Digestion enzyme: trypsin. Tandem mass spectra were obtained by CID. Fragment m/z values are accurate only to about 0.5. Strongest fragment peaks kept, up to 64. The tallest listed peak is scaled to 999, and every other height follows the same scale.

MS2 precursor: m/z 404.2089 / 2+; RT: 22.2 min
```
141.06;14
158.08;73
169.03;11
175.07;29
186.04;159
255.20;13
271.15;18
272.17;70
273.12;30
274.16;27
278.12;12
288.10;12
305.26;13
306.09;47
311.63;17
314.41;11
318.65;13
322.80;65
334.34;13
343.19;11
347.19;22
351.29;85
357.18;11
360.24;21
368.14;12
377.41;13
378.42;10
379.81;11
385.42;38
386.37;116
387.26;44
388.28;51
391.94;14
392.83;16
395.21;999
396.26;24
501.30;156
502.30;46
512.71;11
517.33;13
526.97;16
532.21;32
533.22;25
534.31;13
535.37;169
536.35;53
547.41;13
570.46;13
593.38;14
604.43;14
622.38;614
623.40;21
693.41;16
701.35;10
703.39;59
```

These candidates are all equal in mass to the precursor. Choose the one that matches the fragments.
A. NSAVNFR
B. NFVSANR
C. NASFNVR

Candidate C: NASFNVR.

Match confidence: confident
Peak identities: 395.21 prec-H2O++ | 622.38 y5 | 535.37 y4 | 186.04 b2 | 536.35 y4 isotope | 388.28 y3 | 273.12 b3 | 175.07 y1 | 274.16 y2 | 347.19 y6++ | 623.40 y5 isotope